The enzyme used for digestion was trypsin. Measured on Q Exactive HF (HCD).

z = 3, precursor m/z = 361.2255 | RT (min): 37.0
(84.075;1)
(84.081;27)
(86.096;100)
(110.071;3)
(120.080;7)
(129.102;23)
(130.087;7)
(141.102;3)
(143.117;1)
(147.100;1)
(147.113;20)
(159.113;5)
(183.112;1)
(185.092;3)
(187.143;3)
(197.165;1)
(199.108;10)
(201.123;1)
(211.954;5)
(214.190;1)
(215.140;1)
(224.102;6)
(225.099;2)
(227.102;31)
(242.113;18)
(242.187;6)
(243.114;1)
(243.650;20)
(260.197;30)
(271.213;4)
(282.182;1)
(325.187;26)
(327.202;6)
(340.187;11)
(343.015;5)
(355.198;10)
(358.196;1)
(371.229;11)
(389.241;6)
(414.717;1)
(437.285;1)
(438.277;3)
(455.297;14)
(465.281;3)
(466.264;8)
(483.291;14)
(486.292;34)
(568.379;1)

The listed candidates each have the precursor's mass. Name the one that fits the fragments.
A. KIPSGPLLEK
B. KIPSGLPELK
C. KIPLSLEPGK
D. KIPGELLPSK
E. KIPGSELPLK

B

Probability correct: 0.99
Fragment annotation:
84.08 → Imm-K-NH3
86.10 → Imm-L/I
129.10 → y(1)-H2O
130.09 → y(1)-NH3
147.11 → y(1)
185.09 → int PS
199.11 → int PE-CO
214.19 → a(2)
224.10 → int PSG-H2O
227.10 → int PE
242.11 → int PSG
242.19 → b(2)
243.11 → int PSG isotope
243.65 → y(4)++
260.20 → y(2)
340.19 → int LPE
355.20 → int IPSG
371.23 → y(3)-H2O
389.24 → y(3)
455.30 → a(5)
465.28 → b(5)-H2O
466.26 → b(5)-NH3
483.29 → b(5)
486.29 → y(4)